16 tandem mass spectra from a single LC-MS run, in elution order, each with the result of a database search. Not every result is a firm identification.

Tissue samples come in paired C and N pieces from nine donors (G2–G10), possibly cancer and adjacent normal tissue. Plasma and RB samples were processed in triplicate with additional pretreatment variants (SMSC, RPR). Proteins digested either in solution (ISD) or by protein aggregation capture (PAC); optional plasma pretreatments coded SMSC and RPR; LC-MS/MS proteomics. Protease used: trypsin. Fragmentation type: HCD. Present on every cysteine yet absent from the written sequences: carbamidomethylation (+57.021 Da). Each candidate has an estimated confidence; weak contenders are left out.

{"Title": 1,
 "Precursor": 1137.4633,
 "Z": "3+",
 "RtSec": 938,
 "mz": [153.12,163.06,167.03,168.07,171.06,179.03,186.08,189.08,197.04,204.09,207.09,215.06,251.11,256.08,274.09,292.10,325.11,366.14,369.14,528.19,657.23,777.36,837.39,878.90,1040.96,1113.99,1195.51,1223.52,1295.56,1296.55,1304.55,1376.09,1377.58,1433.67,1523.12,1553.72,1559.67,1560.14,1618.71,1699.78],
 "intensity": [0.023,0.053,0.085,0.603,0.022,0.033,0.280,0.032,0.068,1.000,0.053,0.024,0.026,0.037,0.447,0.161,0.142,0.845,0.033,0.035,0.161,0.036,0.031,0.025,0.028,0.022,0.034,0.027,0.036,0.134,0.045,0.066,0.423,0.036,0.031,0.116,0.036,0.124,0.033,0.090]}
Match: no confident match

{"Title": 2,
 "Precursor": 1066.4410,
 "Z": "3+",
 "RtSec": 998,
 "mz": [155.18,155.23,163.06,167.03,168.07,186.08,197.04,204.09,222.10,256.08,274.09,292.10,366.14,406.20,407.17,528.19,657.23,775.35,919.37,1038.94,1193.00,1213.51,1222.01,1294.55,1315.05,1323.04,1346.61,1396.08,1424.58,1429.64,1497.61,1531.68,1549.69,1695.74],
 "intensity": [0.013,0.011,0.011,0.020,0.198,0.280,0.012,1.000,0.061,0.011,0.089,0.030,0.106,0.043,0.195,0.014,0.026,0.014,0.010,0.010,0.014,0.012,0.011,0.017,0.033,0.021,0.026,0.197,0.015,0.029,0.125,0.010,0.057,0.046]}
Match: not identified

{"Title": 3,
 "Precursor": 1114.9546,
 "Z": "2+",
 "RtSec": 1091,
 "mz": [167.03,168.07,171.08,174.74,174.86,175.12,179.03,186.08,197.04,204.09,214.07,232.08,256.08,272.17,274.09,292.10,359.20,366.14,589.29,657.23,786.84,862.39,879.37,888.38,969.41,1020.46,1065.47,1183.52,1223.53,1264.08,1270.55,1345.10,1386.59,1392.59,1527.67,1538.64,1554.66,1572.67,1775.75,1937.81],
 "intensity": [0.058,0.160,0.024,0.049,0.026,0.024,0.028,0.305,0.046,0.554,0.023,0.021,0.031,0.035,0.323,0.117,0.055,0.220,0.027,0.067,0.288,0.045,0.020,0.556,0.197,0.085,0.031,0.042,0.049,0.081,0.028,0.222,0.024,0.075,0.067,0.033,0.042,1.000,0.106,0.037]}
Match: GGSTSYGTGSETESPR with O-linked sugar of composition HexNAc1Hex1NeuAc1 (+656.228 Da) (unlocalised)
Estimated probability: 90%
Alternatives: none
Marked peaks: {"168.07": "ox HexNAc-2H2O", "175.12": "y1", "186.08": "ox HexNAc-H2O", "204.09": "ox HexNAc", "272.17": "y2", "274.09": "ox NeuAc-H2O", "292.10": "ox NeuAc", "359.20": "y3", "366.14": "ox HexHexNAc", "589.29": "y5", "657.23": "ox HexHexNAcNeuAc", "786.84": "Y0++", "862.39": "y8", "888.38": "Y1++", "1020.46": "y10", "1183.52": "y11", "1270.55": "y12", "1572.67": "Y0", "1775.75": "Y1"}

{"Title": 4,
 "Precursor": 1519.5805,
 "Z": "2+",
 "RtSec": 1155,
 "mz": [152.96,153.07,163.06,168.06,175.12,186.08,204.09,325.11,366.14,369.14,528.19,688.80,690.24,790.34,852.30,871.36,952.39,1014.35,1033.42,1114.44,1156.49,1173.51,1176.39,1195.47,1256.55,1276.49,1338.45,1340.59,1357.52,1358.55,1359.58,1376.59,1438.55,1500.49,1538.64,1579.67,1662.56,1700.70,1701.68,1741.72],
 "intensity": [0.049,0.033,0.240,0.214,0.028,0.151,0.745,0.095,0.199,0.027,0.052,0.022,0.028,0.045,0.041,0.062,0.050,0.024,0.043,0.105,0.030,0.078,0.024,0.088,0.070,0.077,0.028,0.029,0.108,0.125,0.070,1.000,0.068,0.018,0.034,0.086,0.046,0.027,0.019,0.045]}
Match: no confident match

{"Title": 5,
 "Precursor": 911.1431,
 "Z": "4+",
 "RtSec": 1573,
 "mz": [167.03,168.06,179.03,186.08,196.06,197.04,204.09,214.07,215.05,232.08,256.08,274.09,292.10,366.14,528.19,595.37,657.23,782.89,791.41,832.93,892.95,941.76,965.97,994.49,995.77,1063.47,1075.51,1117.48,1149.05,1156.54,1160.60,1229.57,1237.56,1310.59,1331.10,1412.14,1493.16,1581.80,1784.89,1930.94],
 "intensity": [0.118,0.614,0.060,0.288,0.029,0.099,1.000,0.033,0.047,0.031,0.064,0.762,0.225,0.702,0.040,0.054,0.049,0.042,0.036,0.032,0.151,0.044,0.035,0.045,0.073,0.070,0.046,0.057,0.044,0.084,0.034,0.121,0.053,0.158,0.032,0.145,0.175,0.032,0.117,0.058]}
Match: no confident match

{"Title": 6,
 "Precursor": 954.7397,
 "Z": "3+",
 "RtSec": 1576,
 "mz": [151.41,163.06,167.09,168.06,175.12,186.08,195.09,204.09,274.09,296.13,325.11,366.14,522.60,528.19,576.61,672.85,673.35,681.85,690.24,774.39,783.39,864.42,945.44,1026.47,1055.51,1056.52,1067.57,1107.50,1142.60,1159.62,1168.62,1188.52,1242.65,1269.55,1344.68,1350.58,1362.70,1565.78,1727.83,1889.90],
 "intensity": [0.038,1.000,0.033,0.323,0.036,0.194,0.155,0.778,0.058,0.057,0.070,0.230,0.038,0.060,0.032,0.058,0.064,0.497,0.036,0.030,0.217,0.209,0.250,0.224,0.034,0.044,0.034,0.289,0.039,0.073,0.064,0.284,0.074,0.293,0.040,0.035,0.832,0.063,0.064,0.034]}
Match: GHTLTLNFTR plus an N-glycan near 1703 Da; its composition is open
Estimated probability: 90%
Alternatives: none
Marked peaks: {"167.09": "a2", "168.06": "ox HexNAc-2H2O", "175.12": "y1", "186.08": "ox HexNAc-H2O", "195.09": "b2", "204.09": "ox HexNAc", "296.13": "b3", "366.14": "ox HexHexNAc", "522.60": "Y2+++", "528.19": "ox Hex2HexNAc", "576.61": "Y3+++", "681.85": "Y1++", "783.39": "Y2++", "864.42": "Y3++", "945.44": "Y4++", "1026.47": "Y5++", "1159.62": "Y0", "1362.70": "Y1", "1565.78": "Y2", "1727.83": "Y3", "1889.90": "Y4"}

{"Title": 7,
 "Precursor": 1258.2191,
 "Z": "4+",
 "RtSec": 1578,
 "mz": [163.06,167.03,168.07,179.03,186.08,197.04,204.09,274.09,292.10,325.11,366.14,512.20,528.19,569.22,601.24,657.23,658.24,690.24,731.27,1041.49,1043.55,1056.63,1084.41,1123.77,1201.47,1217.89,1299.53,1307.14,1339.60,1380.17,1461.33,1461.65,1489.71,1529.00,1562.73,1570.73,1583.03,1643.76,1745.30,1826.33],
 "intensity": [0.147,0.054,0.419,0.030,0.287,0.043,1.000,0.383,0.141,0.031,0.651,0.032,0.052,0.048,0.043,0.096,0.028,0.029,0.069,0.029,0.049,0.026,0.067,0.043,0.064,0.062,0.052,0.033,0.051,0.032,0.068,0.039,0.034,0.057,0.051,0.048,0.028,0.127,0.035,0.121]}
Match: not identified

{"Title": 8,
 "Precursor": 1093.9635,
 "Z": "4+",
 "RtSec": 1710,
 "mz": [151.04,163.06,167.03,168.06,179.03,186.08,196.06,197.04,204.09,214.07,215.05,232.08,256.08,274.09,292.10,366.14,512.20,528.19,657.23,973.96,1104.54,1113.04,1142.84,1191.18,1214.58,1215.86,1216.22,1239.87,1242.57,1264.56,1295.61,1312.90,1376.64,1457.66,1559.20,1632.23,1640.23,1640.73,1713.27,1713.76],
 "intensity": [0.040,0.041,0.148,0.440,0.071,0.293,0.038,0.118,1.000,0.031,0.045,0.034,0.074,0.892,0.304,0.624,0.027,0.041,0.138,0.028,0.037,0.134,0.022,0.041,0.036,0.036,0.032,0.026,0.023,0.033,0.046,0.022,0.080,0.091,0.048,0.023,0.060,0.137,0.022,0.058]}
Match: not identified

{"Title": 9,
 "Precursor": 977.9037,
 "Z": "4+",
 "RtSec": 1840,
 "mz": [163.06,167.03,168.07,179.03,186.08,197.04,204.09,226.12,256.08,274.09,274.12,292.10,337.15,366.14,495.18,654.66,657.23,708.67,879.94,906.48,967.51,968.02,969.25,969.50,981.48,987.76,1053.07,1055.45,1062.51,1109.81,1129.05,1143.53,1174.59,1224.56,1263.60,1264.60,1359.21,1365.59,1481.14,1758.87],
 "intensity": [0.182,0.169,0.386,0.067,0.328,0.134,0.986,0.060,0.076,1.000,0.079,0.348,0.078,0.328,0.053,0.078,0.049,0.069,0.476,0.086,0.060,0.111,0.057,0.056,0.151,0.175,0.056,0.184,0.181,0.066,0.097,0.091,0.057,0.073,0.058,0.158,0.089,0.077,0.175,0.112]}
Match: unidentified

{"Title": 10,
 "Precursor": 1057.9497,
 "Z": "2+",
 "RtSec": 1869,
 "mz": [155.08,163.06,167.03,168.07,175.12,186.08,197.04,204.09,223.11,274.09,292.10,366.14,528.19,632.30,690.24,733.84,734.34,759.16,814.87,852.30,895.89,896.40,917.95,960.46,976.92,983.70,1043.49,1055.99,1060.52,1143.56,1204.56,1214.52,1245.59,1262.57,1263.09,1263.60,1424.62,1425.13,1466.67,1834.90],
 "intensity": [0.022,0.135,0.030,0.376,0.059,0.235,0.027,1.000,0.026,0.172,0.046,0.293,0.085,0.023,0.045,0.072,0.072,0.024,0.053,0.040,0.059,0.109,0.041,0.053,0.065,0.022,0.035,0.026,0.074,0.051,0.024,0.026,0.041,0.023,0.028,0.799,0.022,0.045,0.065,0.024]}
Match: no confident match

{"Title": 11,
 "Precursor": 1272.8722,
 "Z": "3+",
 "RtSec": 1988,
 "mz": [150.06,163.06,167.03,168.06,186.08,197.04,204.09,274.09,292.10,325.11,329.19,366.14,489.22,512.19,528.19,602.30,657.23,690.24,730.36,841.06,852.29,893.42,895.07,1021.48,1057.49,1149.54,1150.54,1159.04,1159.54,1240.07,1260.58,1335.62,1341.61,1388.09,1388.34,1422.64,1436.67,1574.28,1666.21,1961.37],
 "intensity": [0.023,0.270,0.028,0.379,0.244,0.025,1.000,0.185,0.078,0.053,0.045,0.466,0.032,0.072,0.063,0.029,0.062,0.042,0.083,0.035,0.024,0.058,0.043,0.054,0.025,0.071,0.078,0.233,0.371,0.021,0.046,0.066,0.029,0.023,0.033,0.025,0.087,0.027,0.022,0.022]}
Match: VYNSTLTWQQYGALCGPR, glycosylated (about 1703 Da of glycan, composition uncertain)
Estimated probability: 90%
Alternatives: none
Marked peaks: {"168.06": "ox HexNAc-2H2O", "186.08": "ox HexNAc-H2O", "204.09": "ox HexNAc", "329.19": "y3", "366.14": "ox HexHexNAc", "489.22": "y4", "528.19": "ox Hex2HexNAc", "602.30": "y5", "730.36": "y7", "893.42": "y8", "1021.48": "y9", "1149.54": "y10", "1150.54": "y10 isotope", "1159.04": "Y1++", "1159.54": "Y1++ isotope", "1260.58": "Y2++", "1335.62": "y11", "1341.61": "Y3++", "1422.64": "Y4++", "1436.67": "y12"}

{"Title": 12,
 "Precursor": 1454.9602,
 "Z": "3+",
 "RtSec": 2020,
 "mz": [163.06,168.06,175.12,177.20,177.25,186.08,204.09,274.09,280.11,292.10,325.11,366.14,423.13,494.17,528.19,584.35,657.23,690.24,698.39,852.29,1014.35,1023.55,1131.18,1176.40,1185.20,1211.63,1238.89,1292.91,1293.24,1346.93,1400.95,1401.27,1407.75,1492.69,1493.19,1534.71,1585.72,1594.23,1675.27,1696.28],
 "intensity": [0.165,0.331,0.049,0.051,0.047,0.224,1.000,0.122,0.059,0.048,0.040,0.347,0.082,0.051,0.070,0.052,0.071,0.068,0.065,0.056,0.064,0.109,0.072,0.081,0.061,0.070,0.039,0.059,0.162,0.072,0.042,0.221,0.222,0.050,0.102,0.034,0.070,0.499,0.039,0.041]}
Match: CFDAMEVDALNSSHPVSTPVENPAQIR carrying about 1378 Da of N-glycan of unsettled composition
Estimated probability: 90%
Alternatives: none
Marked peaks: {"168.06": "ox HexNAc-2H2O", "175.12": "y1", "186.08": "ox HexNAc-H2O", "204.09": "ox HexNAc", "280.11": "a2", "366.14": "ox HexHexNAc", "423.13": "b3", "494.17": "b4", "528.19": "ox Hex2HexNAc", "584.35": "y5", "698.39": "y6", "1023.55": "y9", "1211.63": "y11", "1238.89": "Y4+++", "1407.75": "y13", "1492.69": "Y0++", "1493.19": "Y0++ isotope", "1594.23": "Y1++"}

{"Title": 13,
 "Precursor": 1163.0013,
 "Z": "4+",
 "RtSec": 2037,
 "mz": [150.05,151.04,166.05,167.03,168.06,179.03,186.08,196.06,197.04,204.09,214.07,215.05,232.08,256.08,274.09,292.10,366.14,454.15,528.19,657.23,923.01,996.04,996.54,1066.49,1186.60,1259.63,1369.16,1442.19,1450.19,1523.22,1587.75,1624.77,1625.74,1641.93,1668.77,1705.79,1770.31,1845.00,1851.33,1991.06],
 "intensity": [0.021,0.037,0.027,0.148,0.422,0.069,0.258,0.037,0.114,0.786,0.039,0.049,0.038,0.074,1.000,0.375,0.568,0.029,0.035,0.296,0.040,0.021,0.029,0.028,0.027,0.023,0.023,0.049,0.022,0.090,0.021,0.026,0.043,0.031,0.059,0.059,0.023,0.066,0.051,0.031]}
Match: no reliable match

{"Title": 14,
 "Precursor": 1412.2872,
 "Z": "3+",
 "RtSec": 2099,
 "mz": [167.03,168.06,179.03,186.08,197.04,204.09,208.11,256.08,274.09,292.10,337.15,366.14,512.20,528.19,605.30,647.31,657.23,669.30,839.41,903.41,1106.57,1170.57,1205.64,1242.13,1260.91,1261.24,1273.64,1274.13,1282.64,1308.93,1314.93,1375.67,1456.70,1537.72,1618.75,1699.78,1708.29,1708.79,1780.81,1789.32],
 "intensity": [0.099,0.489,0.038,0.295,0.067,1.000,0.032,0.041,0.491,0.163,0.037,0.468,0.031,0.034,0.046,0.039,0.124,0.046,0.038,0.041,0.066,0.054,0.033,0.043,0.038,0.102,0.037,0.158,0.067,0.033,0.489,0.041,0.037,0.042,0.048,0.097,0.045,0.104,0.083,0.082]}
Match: unknown

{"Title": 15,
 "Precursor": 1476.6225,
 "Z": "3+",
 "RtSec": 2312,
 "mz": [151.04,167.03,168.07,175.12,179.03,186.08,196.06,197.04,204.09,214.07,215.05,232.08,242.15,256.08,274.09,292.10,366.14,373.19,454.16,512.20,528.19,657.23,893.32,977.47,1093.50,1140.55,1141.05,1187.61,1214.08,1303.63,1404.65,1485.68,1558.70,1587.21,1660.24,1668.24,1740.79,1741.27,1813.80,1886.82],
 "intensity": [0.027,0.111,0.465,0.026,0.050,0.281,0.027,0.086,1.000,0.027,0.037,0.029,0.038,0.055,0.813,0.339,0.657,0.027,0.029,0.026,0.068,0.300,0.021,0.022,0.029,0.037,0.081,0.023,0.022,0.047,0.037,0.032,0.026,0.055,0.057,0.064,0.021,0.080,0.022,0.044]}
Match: no reliable match

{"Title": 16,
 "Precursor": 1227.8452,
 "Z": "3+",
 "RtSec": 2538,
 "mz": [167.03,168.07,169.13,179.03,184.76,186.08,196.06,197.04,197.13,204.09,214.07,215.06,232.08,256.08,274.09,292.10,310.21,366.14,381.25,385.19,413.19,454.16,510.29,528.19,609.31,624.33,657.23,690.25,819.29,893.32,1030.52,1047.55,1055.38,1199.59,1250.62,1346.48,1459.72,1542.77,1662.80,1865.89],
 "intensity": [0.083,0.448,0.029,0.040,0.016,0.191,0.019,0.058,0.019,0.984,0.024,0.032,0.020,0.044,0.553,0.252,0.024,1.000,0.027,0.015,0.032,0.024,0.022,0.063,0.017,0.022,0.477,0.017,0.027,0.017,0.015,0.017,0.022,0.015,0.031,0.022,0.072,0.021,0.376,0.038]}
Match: not identified